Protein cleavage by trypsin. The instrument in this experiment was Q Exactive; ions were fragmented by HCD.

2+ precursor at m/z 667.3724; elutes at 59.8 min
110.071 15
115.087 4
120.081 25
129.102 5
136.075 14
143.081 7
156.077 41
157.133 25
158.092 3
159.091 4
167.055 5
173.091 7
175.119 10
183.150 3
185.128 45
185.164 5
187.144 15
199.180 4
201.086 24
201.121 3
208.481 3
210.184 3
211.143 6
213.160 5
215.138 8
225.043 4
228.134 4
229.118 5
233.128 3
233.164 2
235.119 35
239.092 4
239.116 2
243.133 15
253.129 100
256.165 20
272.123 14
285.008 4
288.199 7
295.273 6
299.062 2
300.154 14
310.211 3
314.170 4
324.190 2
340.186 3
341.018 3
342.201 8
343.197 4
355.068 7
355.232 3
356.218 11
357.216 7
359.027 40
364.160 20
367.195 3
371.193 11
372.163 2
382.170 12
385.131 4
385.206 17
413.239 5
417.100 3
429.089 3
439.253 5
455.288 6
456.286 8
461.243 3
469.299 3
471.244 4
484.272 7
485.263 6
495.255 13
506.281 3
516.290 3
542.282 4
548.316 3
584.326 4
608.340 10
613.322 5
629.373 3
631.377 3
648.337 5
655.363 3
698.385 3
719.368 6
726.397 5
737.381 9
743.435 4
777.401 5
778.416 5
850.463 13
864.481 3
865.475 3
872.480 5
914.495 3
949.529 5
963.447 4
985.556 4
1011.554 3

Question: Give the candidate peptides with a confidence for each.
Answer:
* LAAEVLEIIEPH - firm, 99%

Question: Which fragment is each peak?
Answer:
110.071  imm H
115.087  internal-AA-CO
143.081  internal-AA
156.077  y1
157.133  a2
173.091  internal-AE-CO
185.128  b2
185.164  internal-VL-CO
201.086  internal-AE
201.121  internal-EV-CO
213.160  internal-VL
215.138  internal-LE-CO
229.118  internal-EV
235.119  y2-H2O
243.133  internal-LE
253.129  y2
256.165  b3
272.123  internal-AAE
300.154  internal-AEV
324.190  internal-EVL-H2O
340.186  internal-IEP
342.201  internal-EVL
356.218  internal-LEI
364.160  y3-H2O
367.195  b4-H2O
371.193  internal-AAEV
382.170  y3
385.206  b4
413.239  internal-AEVL
455.288  internal-VLEI
469.299  internal-LEII
471.244  internal-EVLE
484.272  b5
495.255  y4
608.340  y5
719.368  y6-H2O
726.397  b7
737.381  y6
850.463  y7
949.529  y8